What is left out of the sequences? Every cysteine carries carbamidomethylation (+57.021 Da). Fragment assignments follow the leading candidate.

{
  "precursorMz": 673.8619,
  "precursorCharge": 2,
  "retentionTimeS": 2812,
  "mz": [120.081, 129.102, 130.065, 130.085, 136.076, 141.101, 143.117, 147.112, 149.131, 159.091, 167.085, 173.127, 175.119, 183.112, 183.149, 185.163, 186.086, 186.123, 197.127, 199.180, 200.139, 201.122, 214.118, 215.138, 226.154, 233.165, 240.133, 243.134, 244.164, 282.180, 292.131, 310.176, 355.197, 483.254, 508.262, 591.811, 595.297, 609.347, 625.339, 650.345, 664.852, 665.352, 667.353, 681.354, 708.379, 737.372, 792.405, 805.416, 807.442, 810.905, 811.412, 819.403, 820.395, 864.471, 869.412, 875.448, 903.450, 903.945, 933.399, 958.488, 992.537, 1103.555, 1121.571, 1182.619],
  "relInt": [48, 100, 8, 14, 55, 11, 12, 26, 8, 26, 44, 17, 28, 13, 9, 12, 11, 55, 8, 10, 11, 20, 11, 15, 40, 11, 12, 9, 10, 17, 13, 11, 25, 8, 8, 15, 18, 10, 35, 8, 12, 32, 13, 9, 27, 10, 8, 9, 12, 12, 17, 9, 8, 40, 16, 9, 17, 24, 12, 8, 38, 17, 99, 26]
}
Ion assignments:
- 120.081: imm. F
- 159.091: imm. W
- 175.119: y(1)
- 226.154: b(2)
- 355.197: b(3)
- 483.254: b(4)
- 508.262: y(3)
- 595.297: y(4)
- 625.339: y(10)(2+)
- 664.852: precursor-H2O(2+)
- 665.352: precursor-NH3(2+)
- 708.379: y(5)
- 807.442: y(6)
- 864.471: y(7)
- 992.537: y(8)
- 1103.555: y(9)-H2O
- 1121.571: y(9)
Ranked matches: {"PKEQGVLSFWR": "99%"}
PTMs: none; Formula: C63H95N17O16; Monoisotopic mass: 1345.7143 Da; Precursor error: -3.7 ppm; Backbone bonds with an ion: 9 of 10

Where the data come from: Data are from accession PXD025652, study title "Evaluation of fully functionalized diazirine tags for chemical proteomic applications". Species sampled: Homo sapiens. Proteins were cut into peptides with trypsin. The peptide ions were fragmented by HCD; the mass spectrometer was Orbitrap Fusion Lumos.